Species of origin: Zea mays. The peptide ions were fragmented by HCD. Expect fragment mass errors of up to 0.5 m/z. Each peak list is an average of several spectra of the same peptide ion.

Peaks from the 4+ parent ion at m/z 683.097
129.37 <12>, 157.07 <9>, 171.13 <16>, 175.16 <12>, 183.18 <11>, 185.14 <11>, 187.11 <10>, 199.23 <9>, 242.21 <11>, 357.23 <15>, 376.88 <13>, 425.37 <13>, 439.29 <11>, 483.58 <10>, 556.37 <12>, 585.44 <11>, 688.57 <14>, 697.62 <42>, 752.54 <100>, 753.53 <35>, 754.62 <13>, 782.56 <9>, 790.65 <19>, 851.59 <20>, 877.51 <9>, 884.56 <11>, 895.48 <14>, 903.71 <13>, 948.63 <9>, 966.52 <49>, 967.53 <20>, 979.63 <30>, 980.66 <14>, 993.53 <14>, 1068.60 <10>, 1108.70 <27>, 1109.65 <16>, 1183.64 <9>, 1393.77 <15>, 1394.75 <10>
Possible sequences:
* GITEHAQSAALAADEGVEGAVPVMLHR (99%)
Bonds covered: 12 of 26
Fragment matches: b2 171.13, y1 175.16, y6²⁺ 376.88, y3 425.37, y4 556.37, y13-H2O²⁺ 688.57, y13²⁺ 697.62, y6 752.54, y6 13C 753.53, y15²⁺ 790.65, y7 851.59, b9-H2O 877.51, b9 895.48, b10 966.52, b10 13C 967.53, y9 979.63, y9 13C 980.66, y10 1108.70, y10 13C 1109.65, y13 1393.77, y13 13C 1394.75